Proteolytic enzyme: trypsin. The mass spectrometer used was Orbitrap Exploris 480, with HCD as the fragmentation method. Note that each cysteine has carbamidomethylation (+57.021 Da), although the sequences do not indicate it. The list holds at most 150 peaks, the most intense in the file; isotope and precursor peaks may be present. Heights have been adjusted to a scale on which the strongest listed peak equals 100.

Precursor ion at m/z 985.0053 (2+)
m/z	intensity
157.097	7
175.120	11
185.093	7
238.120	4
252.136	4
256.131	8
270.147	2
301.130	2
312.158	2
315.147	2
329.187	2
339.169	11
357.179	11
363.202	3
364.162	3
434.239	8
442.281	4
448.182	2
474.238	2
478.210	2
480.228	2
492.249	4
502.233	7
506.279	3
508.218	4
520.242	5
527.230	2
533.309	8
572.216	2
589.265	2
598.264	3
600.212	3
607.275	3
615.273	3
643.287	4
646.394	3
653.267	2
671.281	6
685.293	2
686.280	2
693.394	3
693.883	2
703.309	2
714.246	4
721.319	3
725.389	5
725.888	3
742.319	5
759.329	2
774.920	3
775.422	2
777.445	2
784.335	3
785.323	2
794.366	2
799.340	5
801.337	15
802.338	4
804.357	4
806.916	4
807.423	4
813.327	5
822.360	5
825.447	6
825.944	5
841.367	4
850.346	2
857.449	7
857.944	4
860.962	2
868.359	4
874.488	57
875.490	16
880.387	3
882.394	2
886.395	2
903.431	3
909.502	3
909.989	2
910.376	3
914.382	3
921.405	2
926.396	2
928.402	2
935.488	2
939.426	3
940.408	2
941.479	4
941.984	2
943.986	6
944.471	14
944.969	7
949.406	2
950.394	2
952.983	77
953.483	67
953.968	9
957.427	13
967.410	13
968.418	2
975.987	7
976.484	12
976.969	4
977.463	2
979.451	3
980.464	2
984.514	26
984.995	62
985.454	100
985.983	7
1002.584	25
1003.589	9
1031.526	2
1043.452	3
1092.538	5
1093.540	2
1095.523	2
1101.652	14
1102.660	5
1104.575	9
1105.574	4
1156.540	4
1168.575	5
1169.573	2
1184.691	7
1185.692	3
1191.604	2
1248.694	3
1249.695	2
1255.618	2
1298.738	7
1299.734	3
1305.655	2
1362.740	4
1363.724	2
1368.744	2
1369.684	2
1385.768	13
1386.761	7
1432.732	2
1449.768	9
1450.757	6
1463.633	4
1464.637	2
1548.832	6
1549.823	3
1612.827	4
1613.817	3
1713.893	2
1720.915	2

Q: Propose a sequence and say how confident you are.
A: SPATYSNM[Oxidation]VKPMIVASTR
Assignment confidence: confident

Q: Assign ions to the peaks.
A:
157.097: a2
175.120: y1
185.093: b2
238.120: b3-H2O
252.136: int(PAT-H2O)
256.131: b3
270.147: int(PAT)
339.169: b4-H2O
357.179: b4
363.202: y3
434.239: y4
492.249: a5
502.233: b5-H2O
520.242: b5
533.309: y5
589.265: b6-H2O
607.275: b6
646.394: y6
703.309: b7-H2O
721.319: b7
725.389: y13(2+)
725.888: y13(2+)+i
774.920: y14-CH4SO(2+)
775.422: y14-CH4SO(2+)+i
804.357: b8-CH4SO
806.916: y14(2+)
807.423: y14(2+)+i
825.447: y15-CH4SO(2+)
825.944: y15-CH4SO(2+)+i
850.346: b8-H2O
857.449: y15(2+)
857.944: y15(2+)+i
868.359: b8
874.488: y8
875.490: y8+i
903.431: b9-CH4SO
941.479: y17(2+)
941.984: y17(2+)+i
949.406: b9-H2O
950.394: b9-NH3
976.484: prec-NH3(2+)
1002.584: y9
1003.589: y9+i
1031.526: b10-CH4SO
1095.523: b10
1101.652: y10
1102.660: y10+i
1184.691: y11-CH4SO
1185.692: y11-CH4SO+i
1248.694: y11
1249.695: y11+i
1298.738: y12-CH4SO
1299.734: y12-CH4SO+i
1362.740: y12
1385.768: y13-CH4SO
1386.761: y13-CH4SO+i
1432.732: y13-NH3
1449.768: y13
1548.832: y14-CH4SO
1549.823: y14-CH4SO+i
1612.827: y14
1713.893: y15
1720.915: y16-CH4SO